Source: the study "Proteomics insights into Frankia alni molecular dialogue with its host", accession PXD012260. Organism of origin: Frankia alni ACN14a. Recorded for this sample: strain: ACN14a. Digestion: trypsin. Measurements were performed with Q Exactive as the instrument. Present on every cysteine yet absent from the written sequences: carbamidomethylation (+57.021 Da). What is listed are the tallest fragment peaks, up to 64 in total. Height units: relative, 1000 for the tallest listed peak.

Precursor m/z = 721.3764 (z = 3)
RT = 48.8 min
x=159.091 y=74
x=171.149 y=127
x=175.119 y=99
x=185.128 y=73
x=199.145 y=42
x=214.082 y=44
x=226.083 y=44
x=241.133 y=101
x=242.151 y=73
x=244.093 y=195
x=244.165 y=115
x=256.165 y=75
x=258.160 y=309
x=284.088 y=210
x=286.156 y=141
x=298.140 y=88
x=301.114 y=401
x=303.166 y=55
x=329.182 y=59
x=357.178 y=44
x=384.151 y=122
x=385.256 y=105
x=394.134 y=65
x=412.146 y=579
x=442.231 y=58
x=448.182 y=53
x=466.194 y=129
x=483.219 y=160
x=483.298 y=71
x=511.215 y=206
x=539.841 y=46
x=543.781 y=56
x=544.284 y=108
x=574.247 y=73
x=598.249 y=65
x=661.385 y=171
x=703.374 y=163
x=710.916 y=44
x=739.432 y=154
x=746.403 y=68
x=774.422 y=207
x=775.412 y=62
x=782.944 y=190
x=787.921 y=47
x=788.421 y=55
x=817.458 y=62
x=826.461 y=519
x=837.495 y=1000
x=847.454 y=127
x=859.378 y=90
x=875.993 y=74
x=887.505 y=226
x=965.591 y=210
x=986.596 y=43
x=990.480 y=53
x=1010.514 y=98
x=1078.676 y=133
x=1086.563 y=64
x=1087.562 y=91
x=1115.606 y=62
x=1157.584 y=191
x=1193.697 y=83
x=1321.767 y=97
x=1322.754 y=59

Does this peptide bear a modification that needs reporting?
Affirmative: cyclisation to pyroglutamate on the N-terminus.

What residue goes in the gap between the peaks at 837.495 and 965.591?
Between the peaks lies a gap of 128.096, matching lysine (K), for which the residue mass is 128.095.

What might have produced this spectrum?
1. (pyro)-QGDQVSSGVGADIKPGNALPLR: 99%

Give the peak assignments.
175.119 -> y1; 185.128 -> int. AL; 244.093 -> int. DQ; 284.088 -> b3; 301.114 -> int. GDQ; 357.178 -> int. GADI; 384.151 -> a4; 385.256 -> y3; 394.134 -> b4-H2O; 412.146 -> b4; 483.219 -> a5; 483.298 -> y9++; 511.215 -> b5; 539.841 -> y10++; 598.249 -> b6; 661.385 -> y13++; 710.916 -> y14++; 739.432 -> y15++; 782.944 -> y16++; 817.458 -> y17-H2O++; 826.461 -> y17++; 837.495 -> y8; 875.993 -> y18++; 965.591 -> y9; 1078.676 -> y10; 1193.697 -> y11; 1321.767 -> y13

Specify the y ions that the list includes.
y1, y3, y8, y9, y10, y11, y13, y14, y15, y16, y17 and y18.

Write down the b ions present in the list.
b3, b4, b5 and b6.

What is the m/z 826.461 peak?
The peak at m/z 826.461 belongs to y17++, i.e. the last 17 residues (SSGVGADIKPGNALPLR), charge 2+.